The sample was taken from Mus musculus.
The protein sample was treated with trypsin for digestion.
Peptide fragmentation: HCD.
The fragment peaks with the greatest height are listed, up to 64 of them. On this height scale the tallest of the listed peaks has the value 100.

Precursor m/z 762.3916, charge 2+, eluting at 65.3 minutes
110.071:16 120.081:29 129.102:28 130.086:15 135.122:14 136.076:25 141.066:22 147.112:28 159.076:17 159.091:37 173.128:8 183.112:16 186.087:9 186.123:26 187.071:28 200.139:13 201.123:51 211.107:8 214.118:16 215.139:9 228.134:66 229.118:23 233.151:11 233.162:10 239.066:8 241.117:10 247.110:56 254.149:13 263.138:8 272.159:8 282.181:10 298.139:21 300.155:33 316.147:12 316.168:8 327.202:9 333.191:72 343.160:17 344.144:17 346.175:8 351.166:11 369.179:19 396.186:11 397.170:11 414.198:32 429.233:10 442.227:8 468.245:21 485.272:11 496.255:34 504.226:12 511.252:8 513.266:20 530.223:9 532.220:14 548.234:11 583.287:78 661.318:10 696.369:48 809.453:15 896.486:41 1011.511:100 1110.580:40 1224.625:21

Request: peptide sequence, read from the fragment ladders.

At charge 2+, a precursor m/z of 762.3916 gives a neutral mass of 1522.769 Da.

Start at 19.018 (water plus a proton) and follow the y series from the C-terminus:
y1 147.112: +128.094 = K
y2 333.191: +186.079 = W
y3 496.255: +163.064 = Y
y4 583.287: +87.032 = S
y5 696.369: +113.082 = L/I
y6 809.453: +113.084 = L/I
y7 896.486: +87.033 = S
y8 1011.511: +115.025 = D
y9 1110.580: +99.069 = V
y10 1224.625: +114.045 = N
How far from the last y ion to MH+? 299.15 = possibly L/I + W

Here is the b series, read from the N-terminus and starting from a proton (1.007):
b? 187.071: +186.064 = possibly W, or A + D, or E + G
b? 300.155: +113.084 = L/I
b? 414.198: +114.043 = N
b? 513.266: +99.068 = V

From these steps alone: <186.064>LNVDSLLSYWK. I and L are not distinguished.

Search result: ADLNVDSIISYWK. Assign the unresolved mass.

The gap of 186.064 is AD, calculated 186.064.
Its calculated mass is 1522.767 Da, and the precursor gives 1522.769.

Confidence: secure
Ion assignments: {"1011.511": "y8", "583.287": "y4", "333.191": "y2", "228.134": "internal-LN", "201.123": "internal-SI", "696.369": "y5", "896.486": "y7", "1110.580": "y9", "159.091": "imm W", "496.255": "y3", "300.155": "b3", "414.198": "b4", "187.071": "b2", "129.102": "y1-H2O", "147.112": "y1", "186.123": "internal-NV-CO", "136.076": "imm Y", "229.118": "internal-DL", "1224.625": "y10", "298.139": "internal-DSI-H2O", "513.266": "b5", "343.160": "internal-DLN", "159.076": "a2", "214.118": "internal-NV", "183.112": "internal-SI-H2O", "130.086": "y1-NH3", "809.453": "y6", "200.139": "internal-LN-CO", "316.147": "internal-DSI", "485.272": "a5", "397.170": "b4-NH3", "396.186": "b4-H2O", "429.233": "internal-DSII", "327.202": "internal-LNV", "272.159": "a3", "173.128": "internal-SI-CO", "442.227": "internal-DLNV", "316.168": "y2-NH3"}